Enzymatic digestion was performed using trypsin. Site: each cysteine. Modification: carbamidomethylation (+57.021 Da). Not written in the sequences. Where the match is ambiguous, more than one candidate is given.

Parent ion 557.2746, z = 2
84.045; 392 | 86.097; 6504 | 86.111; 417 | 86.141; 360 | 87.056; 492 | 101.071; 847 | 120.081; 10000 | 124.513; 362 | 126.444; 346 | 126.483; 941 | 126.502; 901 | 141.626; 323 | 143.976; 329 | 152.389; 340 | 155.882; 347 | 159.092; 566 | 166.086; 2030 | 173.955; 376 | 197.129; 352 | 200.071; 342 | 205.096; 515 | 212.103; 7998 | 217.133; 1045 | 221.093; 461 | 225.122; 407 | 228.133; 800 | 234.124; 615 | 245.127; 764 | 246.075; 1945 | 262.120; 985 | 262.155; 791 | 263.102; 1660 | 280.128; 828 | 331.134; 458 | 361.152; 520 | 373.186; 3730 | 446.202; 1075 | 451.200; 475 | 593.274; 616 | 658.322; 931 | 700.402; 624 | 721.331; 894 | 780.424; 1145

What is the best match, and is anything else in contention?
* FGGSPFQINF, 0.99

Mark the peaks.
ion	m/z
F immonium	120.081
L/I immonium	86.097
int. PFQ	373.186
y1	166.086
y2-NH3	263.102
b5	446.202
int. PF-CO	217.133
b3	262.120
b7	721.331
Q immonium	101.071
y2	280.128
int. IN	228.133
int. PF	245.127
b6	593.274
a3	234.124
b2	205.096
N immonium	87.056
b4-H2O	331.134
Q-NH3 immonium	84.045

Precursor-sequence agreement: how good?
The error is +5.0 ppm, given a calculated m/z of 557.2718.